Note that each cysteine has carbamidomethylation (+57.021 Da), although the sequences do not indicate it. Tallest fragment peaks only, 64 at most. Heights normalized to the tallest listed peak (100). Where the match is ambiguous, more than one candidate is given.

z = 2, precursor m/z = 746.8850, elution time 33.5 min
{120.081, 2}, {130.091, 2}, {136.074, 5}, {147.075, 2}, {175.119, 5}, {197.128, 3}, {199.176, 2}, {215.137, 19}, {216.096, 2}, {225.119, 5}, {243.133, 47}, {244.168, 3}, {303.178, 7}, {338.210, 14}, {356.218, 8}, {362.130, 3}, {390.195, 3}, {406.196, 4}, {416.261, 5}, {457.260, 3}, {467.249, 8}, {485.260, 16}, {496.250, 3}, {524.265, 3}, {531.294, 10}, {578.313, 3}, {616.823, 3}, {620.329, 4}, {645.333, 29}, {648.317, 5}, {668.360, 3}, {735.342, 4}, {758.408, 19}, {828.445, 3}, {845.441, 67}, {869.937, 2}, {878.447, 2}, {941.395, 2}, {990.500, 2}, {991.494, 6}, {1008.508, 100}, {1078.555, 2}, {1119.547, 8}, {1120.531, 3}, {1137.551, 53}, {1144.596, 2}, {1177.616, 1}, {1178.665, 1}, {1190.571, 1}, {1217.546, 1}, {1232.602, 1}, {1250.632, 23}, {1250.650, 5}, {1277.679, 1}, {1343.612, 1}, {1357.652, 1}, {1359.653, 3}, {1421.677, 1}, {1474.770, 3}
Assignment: ELLEYSINDLQR, almost certain
Mods: none
Chemical formula: C65H105N17O23
Precursor mass error: -1.0 ppm
Intensity explained: 88%
Cleavages seen: 10 of 11
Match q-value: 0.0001
Neutral mass: 1491.755 Da
Order not fixed by the main ion series: E1-L2
Fragment ions:
y1: 175.119
y2: 303.178
y3: 416.261
y4: 531.294
y5: 645.333
y6: 758.408
y7: 845.441
y8: 1008.508
y9: 1137.551
y10: 1250.632
b2: 243.133
b3: 356.218
b4: 485.260
b5: 648.317
b6: 735.342
b10: 1190.571
y8-H2O: 990.500
y8-NH3: 991.494
y8-NH3++: 496.250
y9-H2O: 1119.547
y9-NH3: 1120.531
y10-H2O++: 616.823
b2-H2O: 225.119
b3-H2O: 338.210
b4-H2O: 467.249
a2: 215.137
a5: 620.329
int LEY: 406.196
Y immonium: 136.074

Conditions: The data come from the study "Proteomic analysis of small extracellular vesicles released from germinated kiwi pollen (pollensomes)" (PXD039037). In terms of species, the sample is from Actinidia chinensis. Recorded for this sample: material: extracellular vesicles from pollen; treatment: germinated pollen; medium: germination medium (10% sucrose, boric acid, calcium nitrate). The protein sample was treated with trypsin for digestion. Measurements were performed with TripleTOF 6600 as the instrument.